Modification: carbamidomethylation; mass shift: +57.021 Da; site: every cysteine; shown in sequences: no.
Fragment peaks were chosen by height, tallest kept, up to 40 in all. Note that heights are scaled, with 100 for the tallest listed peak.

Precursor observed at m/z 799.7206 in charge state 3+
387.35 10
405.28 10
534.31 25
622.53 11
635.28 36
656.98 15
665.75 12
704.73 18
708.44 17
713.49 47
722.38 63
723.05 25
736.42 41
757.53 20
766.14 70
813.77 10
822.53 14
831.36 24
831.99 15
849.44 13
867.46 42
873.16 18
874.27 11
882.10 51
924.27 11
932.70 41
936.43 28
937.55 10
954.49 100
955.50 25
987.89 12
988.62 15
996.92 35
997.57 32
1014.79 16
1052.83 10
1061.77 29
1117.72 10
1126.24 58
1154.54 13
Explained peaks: 405.28 = y3, 534.31 = y4, 635.28 = y5, 736.42 = y6, 867.46 = y7, 954.49 = y8, 1154.54 = y10, 1014.79 = y18 2+, 622.53 = b11 2+, 665.75 = b12 2+, 722.38 = b13 2+, 766.14 = b14 2+, 831.36 = b15 2+, 882.10 = b16 2+, 932.70 = b17 2+, 996.92 = b18 2+, 1061.77 = b19 2+, 1126.24 = b20 2+, 387.35 = y3-H2O, 849.44 = y7-H2O, 936.43 = y8-H2O, 656.98 = b12-H2O 2+, 713.49 = b13-H2O 2+, 822.53 = b15-H2O 2+, 873.16 = b16-H2O 2+, 937.55 = y8-H2O isotope, 955.50 = y8 isotope
Suggested sequence: KQIPNPTTSFESISMTTEEEK
Probability: 99%
Alternative assignments: -
Elemental formula: C102H165N25O39S
Measured neutral mass: 2396.140 Da
Stretches of unproven order: K1-I3, P4-E11

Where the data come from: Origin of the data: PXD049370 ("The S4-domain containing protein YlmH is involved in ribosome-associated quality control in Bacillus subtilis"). Taxonomy: Bacillus subtilis subsp. subtilis str. 168. Experimental condition: strain: 168; material: cells; medium: LB; extract: anti-FLAG affinity pull-down, in-gel tryptic digest. Digestion of the proteins employed trypsin. Instrument used: Q Exactive Plus. Low-resolution MS/MS; allow 0.5 m/z on fragment masses.